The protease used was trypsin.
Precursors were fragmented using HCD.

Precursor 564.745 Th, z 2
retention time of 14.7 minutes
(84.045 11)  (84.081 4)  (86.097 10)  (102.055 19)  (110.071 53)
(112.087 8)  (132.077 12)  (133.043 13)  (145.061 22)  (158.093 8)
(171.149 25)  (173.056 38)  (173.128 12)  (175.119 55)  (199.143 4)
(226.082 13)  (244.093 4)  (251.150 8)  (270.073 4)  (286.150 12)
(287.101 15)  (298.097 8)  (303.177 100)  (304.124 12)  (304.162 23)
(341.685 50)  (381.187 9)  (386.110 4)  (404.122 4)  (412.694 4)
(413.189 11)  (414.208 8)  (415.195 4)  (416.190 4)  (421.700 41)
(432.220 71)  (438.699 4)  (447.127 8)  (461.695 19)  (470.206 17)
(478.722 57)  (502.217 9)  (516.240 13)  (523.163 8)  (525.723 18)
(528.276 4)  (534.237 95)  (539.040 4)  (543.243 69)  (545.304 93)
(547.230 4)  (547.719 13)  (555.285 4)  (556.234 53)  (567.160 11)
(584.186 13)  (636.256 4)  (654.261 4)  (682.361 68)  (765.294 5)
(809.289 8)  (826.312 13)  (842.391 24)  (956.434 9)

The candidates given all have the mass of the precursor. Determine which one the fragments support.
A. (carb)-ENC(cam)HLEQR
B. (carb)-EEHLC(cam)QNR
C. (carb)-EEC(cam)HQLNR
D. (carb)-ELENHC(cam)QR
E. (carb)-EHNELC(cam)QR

Best fit: A

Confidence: very high, 99%
Fragment annotation: imm(E-H2O) at 84.045; imm(L/I) at 86.097; imm(E) at 102.055; imm(H) at 110.071; imm(R-NH3) at 112.087; imm(C(cam)) at 133.043; a1+ at 145.061; y1-NH3+ at 158.093; b1+ at 173.056; y1+ at 175.119; int(HL) at 251.150; b2-NH3+ at 270.073; y2-NH3+ at 286.150; b2+ at 287.101; int(C(cam)H) at 298.097; y2+ at 303.177; y5++ at 341.685; y6-H2O++ at 412.694; y6-NH3++ at 413.189; y3-H2O+ at 414.208; y3-NH3+ at 415.195; y6++ at 421.700; y3+ at 432.220; b3+ at 447.127; y7-NH3++ at 470.206; y7++ at 478.722; y4-NH3+ at 528.276; y4+ at 545.304; p-NH3++ at 556.234; b4-NH3+ at 567.160; b4+ at 584.186; y5+ at 682.361; b6-NH3+ at 809.289; b6+ at 826.312; y6+ at 842.391; y7+ at 956.434